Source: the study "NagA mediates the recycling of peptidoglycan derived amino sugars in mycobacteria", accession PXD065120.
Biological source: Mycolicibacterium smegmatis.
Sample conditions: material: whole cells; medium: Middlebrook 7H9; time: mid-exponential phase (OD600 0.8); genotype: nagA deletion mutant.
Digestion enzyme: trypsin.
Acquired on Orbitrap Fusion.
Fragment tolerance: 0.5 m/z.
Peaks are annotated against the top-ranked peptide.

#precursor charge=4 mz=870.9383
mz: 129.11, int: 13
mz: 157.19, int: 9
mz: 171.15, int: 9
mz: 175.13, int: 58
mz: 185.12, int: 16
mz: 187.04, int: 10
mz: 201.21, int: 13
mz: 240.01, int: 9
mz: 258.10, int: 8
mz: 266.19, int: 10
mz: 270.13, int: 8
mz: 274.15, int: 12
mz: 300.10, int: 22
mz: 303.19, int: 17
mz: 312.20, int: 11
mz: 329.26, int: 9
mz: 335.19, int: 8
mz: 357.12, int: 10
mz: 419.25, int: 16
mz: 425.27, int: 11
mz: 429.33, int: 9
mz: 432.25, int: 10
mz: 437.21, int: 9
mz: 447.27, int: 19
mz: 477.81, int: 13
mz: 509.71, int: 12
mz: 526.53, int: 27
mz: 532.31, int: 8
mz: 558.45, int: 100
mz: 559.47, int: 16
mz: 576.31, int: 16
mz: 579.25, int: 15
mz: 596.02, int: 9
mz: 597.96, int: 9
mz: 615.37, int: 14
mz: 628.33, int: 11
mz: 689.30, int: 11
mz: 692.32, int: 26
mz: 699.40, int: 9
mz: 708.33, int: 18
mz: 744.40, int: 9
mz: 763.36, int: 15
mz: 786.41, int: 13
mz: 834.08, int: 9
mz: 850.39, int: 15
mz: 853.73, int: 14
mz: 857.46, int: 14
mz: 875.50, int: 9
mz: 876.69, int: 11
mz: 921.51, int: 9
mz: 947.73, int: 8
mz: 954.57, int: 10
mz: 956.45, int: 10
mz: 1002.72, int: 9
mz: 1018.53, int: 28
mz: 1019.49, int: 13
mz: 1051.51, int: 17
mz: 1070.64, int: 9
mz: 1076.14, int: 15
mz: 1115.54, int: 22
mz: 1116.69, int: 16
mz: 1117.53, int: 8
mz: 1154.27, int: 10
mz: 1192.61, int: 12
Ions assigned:
175.13 → y_1 +R
303.19 → y_2 +Q
432.25 → y_3 +E
579.25 → y_4 +M(ox)
692.32 → y_5 +L
763.36 → y_6 +A
850.39 → y_7 +S
921.51 → y_8 +A
1018.53 → y_9 +P
509.71 → y_9^2
1115.54 → y_10 +P
558.45 → y_10^2
947.73 → y_18^2
1076.14 → y_20^2 +EQ
1154.27 → y_22^2 +GV
185.12 → b_2 +LA
300.10 → b_3 +D
447.27 → b_4 +F
689.30 → b_6 +IE
875.50 → b_8 +SV
857.46 → b_8-18
419.25 → a_4
532.31 → a_5
157.19 → a_2 or y_1-18
956.45 → b_19-18^2 or b_9-18
1019.49 → y_9+i
1116.69 → y_10+i
Sequence: LADFIESVVAEGVEQALSAHAVEPPASALM(ox)EQR [99%]
Chemical formula: C151H242N40O52S; Monoisotopic mass: 3479.7242 Da; Precursor error: -0.0 ppm; Share of listed intensity explained: 55%; Cleavages seen: 18 of 32; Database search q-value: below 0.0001; Protein match: 3-hydroxyisobutyryl-CoA hydrolase (echA9, I7GDU3); Residues: 191-223; Organism: Mycolicibacterium smegmatis; Measured neutral mass: 3479.724 Da